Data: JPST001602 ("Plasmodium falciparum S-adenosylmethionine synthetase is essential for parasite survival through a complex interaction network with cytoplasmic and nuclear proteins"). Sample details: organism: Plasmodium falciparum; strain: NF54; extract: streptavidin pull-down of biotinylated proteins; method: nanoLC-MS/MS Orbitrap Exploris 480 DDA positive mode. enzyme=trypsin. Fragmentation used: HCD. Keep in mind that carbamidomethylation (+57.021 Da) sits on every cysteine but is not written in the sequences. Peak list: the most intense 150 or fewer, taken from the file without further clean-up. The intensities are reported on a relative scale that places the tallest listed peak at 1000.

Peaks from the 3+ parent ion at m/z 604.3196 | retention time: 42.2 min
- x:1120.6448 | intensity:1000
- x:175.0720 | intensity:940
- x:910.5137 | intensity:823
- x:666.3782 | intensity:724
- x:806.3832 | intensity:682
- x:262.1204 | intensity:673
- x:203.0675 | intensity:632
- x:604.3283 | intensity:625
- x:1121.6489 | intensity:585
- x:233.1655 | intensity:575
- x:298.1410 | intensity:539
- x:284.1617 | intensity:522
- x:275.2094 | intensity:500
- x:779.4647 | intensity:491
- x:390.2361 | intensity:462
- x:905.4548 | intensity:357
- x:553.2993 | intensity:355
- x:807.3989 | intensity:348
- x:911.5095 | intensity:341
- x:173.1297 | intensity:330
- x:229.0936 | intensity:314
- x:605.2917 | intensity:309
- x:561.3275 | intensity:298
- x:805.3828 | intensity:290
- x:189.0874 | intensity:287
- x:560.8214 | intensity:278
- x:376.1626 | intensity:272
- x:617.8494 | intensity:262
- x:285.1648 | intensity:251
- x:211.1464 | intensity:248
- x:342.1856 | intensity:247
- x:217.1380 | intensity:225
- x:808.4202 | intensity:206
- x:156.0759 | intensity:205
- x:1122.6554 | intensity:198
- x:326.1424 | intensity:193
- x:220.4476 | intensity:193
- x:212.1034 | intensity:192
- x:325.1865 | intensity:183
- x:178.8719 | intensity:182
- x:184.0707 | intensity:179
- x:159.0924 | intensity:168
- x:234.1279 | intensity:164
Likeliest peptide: DSLFNNPLMILYDKK
Conf.: confident
Molecular formula: C83H131N19O24S | Calculated monoisotopic mass: 1809.9335 Da | Mass error: +1.9 ppm | Matched intensity: 63% | Cleavages seen: 9 of 14 | Measured neutral mass: 1809.937 Da
Peak assignments:
m/z 275.2094: y2
m/z 390.2361: y3
m/z 553.2993: y4
m/z 666.3782: y5
m/z 779.4647: y6
m/z 910.5137: y7
m/z 1120.6448: y9
m/z 560.8214: y9^2
m/z 617.8494: y10^2
m/z 203.0675: b2
m/z 325.1865: y5-17^2
m/z 298.1410: b3-18
m/z 175.0720: a2
m/z 211.1464: internal PL
m/z 212.1034: internal NP
m/z 229.0936: internal NN
m/z 262.1204: internal FN
m/z 342.1856: internal PLM
m/z 376.1626: internal FNN
m/z 561.3275: y9^2 iso1
m/z 911.5095: y7 iso1
m/z 1121.6489: y9 iso1
m/z 1122.6554: y9 iso2